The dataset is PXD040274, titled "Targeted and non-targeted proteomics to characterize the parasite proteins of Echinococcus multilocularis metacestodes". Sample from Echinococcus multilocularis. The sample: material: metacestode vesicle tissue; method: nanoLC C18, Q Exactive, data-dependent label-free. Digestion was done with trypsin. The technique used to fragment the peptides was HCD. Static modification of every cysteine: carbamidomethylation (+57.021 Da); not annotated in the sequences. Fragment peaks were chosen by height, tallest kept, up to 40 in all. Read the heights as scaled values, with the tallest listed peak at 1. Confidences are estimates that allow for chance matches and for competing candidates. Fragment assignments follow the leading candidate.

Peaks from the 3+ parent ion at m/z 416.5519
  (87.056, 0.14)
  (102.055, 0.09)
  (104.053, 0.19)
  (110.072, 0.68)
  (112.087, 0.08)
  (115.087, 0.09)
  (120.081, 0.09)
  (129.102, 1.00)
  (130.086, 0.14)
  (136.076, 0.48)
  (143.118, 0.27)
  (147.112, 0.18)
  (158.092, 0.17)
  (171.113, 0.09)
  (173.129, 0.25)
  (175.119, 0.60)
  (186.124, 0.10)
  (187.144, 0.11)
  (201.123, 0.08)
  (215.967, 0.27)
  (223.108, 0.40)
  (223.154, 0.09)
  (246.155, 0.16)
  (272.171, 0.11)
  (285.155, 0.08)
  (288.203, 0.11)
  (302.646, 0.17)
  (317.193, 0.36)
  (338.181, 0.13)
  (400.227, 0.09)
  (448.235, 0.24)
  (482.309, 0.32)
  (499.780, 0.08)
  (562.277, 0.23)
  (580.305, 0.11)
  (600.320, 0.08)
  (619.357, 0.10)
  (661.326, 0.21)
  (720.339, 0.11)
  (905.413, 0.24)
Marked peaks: y_1 +R 175.119, y_2 +A 246.155, y_3 +A 317.193, y_4 +M 448.235, y_5 +N 562.277, y_8 +DEV 905.413, y_1-NH3 158.092, a_2 187.144, imm N 87.056, imm E 102.055, imm M 104.053, imm R-NH3 112.087
Rank 1: ITKDEVNMAAR - near certain, 99%
Modifications: none | Theoretical neutral mass: 1246.6340 Da | Error: -0.1 ppm | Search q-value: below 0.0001 | Protein: Alpha-MPP (EmuJ_000058800, A0A087VXI4) | Location: 158-168